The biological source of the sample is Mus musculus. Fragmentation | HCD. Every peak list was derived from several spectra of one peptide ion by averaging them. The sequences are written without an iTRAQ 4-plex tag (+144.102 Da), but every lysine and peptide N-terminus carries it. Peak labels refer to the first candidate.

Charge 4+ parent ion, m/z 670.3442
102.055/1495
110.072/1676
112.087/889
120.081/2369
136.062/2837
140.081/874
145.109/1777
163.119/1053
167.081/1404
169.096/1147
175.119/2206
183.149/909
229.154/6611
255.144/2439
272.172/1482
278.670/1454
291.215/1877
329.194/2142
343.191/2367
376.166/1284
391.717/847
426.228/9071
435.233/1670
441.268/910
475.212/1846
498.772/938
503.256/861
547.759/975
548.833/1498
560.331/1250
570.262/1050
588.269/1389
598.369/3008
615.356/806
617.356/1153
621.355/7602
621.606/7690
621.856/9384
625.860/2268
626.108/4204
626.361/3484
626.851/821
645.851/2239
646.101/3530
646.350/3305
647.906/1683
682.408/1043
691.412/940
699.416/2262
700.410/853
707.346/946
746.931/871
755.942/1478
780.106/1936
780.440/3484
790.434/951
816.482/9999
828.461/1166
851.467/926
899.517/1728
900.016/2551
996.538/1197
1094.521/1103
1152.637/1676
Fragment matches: 175.119 (y1), 272.172 (y2), 699.416 (y7), 828.461 (y8), 1152.637 (y11), 816.482 (y15^2), 255.144 (y2-17), 899.517 (y17-98^2), 278.670 (b4-98^2), 343.191 (b5-98^2), 391.717 (b6-98^2), 645.851 (precursor-98^4), 102.055 (imm(E)), 112.087 (imm(R-17)), 145.109 (tag ion), 646.101 (precursor-98^4 iso1), 646.350 (precursor-98^4 iso2), 700.410 (y7 iso1), 900.016 (y17-98^2 iso1)
First choice: S[Phospho]VSREPS[Phospho]PILRPNLEGSGLLPR (more likely than not, 65%); else SVS[Phospho]REPS[Phospho]PILRPNLEGSGLLPR (less likely, 25%)